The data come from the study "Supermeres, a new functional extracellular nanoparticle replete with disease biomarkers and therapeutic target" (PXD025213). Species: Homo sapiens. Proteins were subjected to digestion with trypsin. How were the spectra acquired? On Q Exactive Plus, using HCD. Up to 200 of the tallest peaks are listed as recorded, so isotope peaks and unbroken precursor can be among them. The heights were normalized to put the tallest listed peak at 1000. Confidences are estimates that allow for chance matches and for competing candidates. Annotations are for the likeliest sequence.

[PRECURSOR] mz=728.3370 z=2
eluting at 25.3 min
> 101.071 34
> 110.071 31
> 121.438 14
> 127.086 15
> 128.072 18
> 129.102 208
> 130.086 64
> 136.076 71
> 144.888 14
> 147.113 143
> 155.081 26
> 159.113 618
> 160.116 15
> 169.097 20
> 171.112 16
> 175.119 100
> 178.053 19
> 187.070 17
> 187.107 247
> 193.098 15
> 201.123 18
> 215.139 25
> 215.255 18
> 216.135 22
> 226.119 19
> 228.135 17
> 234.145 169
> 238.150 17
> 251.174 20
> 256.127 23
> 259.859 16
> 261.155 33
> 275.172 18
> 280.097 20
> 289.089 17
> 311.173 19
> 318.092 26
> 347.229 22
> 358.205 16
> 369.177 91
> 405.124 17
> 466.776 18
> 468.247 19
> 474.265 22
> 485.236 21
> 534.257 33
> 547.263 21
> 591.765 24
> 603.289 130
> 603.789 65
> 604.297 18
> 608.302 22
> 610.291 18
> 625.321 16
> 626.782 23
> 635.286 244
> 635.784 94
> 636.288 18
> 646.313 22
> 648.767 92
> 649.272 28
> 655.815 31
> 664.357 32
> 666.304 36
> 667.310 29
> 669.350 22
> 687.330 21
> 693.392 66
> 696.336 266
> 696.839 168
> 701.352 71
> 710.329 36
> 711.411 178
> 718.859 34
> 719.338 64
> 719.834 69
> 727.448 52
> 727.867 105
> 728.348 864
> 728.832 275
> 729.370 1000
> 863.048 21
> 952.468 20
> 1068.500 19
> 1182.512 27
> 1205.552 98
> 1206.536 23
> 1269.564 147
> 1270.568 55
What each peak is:
  147.113 y1 +K
  234.145 y2 +S
  347.229 y3 +I
  608.302 y5 +NM[+15.9949]
  952.468 y8 +SEK
  534.257 y9²⁺ +D
  1182.512 y10 +D
  591.765 y10²⁺
  1269.564 y11 +S
  635.286 y11²⁺
  187.107 b2 +SV
  129.102 y1-H2O
  130.086 y1-NH3
  216.135 y2-H2O
  603.289 y11-CH4SO²⁺
  169.097 b2-H2O
  256.127 b3-H2O
  159.113 a2
  696.336 precursor-CH4SO²⁺
  719.338 precursor-H2O²⁺
  201.123 internal IS
  318.092 internal SDD
  405.124 internal SDDS
  160.116 a2 M+1
  603.789 y11-CH4SO²⁺ M+1
  604.297 y11-CH4SO²⁺ M+2
  635.784 y11²⁺ M+1
  636.288 y11²⁺ M+2
  696.839 precursor-CH4SO²⁺ M+1
  719.834 precursor-H2O²⁺ M+1
  1270.568 y11 M+1
Peptide: SVSDDSEKNM[+15.9949]ISK - almost certain
Mods: oxidation on M10
Chemical formula: C57H98N16O26S
Calculated mass: 1454.6559 Da
Mass error: +2.4 ppm
Backbone bonds with an ion: 8 of 12
Protein: Cullin-3 (CUL3, Q13618)
Location: 445-457
Species: Homo sapiens
Precursor neutral mass: 1454.659 Da
Order not shown by the fragments: S1-V2, S6-K8, N9-M10